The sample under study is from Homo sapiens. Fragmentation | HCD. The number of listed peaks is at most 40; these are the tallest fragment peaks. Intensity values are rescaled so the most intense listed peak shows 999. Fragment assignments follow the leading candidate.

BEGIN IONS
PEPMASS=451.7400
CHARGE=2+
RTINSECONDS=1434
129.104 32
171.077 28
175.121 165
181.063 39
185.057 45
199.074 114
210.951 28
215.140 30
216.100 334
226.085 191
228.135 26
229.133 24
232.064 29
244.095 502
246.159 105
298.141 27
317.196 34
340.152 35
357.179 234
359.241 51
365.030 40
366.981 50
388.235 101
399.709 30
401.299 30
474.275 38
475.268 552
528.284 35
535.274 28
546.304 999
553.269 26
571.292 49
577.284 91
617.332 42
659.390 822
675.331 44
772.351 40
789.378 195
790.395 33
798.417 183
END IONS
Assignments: y1 = 175.121 | y2 = 246.159 | y3 = 317.196 | y4 = 388.235 | y5 = 475.268 | y6 = 546.304 | y7 = 659.390 | b2 = 244.095 | b3 = 357.179 | y2-17 = 229.133 | b2-18 = 226.085 | b3-17 = 340.152 | a2 = 216.100
Peptide matches: {"NELASAAAR": "almost certain"}
Theoretical neutral mass: 901.4617 Da; Source protein: Cyclin-dependent kinase 4 inhibitor C (CDKN2C, P42773); Location: 7-15; Protein's organism: Homo sapiens; Measured neutral mass: 901.465 Da; Order not fixed by the main ion series: N1-E2